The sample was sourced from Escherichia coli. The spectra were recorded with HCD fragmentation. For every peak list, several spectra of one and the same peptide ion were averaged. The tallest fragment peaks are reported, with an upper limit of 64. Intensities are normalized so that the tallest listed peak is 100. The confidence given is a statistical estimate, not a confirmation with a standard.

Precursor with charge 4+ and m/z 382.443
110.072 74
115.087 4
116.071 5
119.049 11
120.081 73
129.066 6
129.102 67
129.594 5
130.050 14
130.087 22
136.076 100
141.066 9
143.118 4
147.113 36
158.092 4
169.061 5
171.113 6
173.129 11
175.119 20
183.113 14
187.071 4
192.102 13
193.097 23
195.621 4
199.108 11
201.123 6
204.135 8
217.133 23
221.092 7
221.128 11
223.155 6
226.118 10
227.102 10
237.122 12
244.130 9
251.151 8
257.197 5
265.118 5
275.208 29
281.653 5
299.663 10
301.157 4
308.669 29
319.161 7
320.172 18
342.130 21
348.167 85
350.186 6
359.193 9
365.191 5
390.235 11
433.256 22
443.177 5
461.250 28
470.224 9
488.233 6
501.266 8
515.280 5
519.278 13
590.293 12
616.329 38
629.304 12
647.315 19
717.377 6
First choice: E[Glu->pyro-Glu]VHIEGYTPEDKK 0.99
Modified residues: cyclisation to pyroglutamate on E1 | Elemental formula: C68H103N17O23 | Theoretical neutral mass: 1525.7413 Da | Protein: Probable Fe(2+)-trafficking protein (yggX, P0A8P3) | Protein positions: 79-91 | Residues whose order the peaks leave open: E1-H3
Peak annotations: 110.072 = immonium H, 129.102 = y(1)-H2O, 129.594 = y(2)-NH3^2, 130.087 = y(1)-NH3, 136.076 = immonium Y, 147.113 = y(1), 169.061 = int. EG-H2O, 171.113 = int. TP-CO, 183.113 = a(2), 187.071 = int. EG, 193.097 = b(2)-H2O, 195.621 = y(3)^2, 199.108 = int. TP, 221.092 = int. GY, 223.155 = int. HI-CO, 227.102 = int. PE, 237.122 = int. YT-CO, 244.130 = int. DK, 251.151 = int. HI, 257.197 = y(2)-H2O, 265.118 = int. YT, 275.208 = y(2), 299.663 = y(5)-H2O^2, 308.669 = y(5)^2, 320.172 = a(3), 342.130 = int. PED, 348.167 = b(3), 350.186 = y(6)-H2O^2, 359.193 = y(6)^2, 390.235 = y(3), 433.256 = a(4), 443.177 = int. TPED, 461.250 = b(4), 470.224 = int. PEDK, 501.266 = y(4)-H2O, 519.278 = y(4), 590.293 = b(5), 616.329 = y(5), 629.304 = b(6)-H2O, 647.315 = b(6), 717.377 = y(6)